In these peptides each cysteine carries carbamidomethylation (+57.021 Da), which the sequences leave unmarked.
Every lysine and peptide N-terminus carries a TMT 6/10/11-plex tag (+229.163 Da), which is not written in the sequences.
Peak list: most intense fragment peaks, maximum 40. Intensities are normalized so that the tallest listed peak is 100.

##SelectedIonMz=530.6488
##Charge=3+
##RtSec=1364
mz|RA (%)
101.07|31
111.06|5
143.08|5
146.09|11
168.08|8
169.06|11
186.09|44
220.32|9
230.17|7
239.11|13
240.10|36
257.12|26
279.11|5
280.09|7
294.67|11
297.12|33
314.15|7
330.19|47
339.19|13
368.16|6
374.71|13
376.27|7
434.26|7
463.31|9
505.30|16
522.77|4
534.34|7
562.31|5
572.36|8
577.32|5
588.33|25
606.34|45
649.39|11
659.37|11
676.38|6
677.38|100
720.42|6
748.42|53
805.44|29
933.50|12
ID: IAGTPASTGAASK
Probability: 90%
Modified residues: only the fixed ones | Calculated monoisotopic mass: 1588.9190 Da | Mass error: +3.5 ppm | Explained intensity: 5% | Residues whose order the peaks leave open: I1-T4, P5-A10
Peaks accounted for:
tag ion: 230.17
y1+: 376.27
y2+: 463.31
y3+: 534.34
b4+: 572.36

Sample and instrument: Origin (species): Oceanidesulfovibrio marinus. Sample details: run type: fraction series; strain: CS1; material: cells. The enzyme used for digestion was trypsin. The fragmentation method was HCD, and the measurements were made on Q Exactive Plus.